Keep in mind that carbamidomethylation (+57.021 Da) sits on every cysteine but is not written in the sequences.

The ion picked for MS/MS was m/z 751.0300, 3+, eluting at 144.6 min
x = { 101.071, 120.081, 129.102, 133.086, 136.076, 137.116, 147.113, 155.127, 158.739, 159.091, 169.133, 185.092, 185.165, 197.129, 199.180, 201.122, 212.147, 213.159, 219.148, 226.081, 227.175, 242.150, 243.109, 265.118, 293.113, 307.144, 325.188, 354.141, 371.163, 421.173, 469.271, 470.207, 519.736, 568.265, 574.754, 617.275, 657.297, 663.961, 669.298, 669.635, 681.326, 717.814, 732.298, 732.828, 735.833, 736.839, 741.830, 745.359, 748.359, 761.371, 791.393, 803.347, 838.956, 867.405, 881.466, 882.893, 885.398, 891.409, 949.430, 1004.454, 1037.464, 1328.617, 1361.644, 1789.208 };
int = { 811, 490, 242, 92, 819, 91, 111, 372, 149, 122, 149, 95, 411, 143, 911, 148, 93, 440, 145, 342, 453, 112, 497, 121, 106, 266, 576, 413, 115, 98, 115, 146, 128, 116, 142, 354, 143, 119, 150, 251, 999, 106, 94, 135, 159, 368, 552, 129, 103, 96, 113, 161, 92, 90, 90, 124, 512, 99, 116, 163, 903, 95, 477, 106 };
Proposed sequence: LLQNQYEPVQPHWFYCK picked at isotope +1
Chance of being right: 40%
Other candidates: LLQN[Deamidated]QYEPVQPHWFYCK (30%); LLQ[Deamidated]NQYEPVQPHWFYCK (15%); LLQNQ[Deamidated]YEPVQPHWFYCK (5%)
Source protein: SEC23-interacting protein (SEC23IP, Q9Y6Y8) | Residues: 261-277 | Measured neutral mass: 2250.068 Da (M+1 peak)
Peak identities under the best match:
147.113: y1
307.144: y2
470.207: y3
617.275: y4
803.347: y5
1037.464: y7
1361.644: y10
681.326: y10++
891.409: y13++
227.175: b2
129.102: y1-H2O
574.754: y8-NH3++
736.839: y11-H2O++
882.893: y13-NH3++
199.180: a2
169.133: PV-CO internal
197.129: PV internal
242.150: LQ internal
243.109: QN internal
265.118: YE-CO internal
293.113: YE internal
325.188: PVQ internal
421.173: QYE internal
568.265: PHWF internal
101.071: imm(Q)
120.081: imm(F)
136.076: imm(Y)
159.091: imm(W)

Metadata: Taxon: Homo sapiens. Fragmentation was done with HCD.